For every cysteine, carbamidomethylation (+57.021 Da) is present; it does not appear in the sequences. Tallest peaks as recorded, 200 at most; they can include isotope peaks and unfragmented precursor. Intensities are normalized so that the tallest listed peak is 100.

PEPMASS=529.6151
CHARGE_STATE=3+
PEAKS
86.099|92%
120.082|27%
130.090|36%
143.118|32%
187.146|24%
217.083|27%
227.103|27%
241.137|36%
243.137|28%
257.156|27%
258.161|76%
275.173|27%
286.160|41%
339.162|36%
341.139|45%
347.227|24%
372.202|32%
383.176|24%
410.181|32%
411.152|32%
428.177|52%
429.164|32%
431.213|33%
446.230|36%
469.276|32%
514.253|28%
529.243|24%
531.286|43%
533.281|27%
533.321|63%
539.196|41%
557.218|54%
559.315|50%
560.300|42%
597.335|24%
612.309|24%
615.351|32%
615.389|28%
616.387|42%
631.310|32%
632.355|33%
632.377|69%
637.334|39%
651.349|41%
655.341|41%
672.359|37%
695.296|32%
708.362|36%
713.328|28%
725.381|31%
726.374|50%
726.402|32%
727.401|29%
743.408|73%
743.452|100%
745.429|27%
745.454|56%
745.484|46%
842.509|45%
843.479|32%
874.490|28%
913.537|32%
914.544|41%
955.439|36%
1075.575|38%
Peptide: WVPENSEIVWSIK
How sure: very likely, 90%
Next best: none found
Chemical formula: C75H111N17O21; Matched intensity: 27%; Bond coverage: 6 of 12; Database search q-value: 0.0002; Order not fixed by the main ion series: W1-V2, P3-E4, N5-S6, V9-W10, S11-K13
Fragment annotation: 347.227 [y3], 632.377 [y5], 745.454 [y6], 874.490 [y7], 1075.575 [y9], 651.349 [y11++], 286.160 [b2], 713.328 [b6], 955.439 [b8], 615.351 [y5-NH3], 258.161 [a2], 428.177 [int(PENS)], 557.218 [int(PENSE)], 86.099 [imm. L/I]

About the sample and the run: The sample derives from Homo sapiens. Protein cleavage by trypsin. Measured on TripleTOF 5600.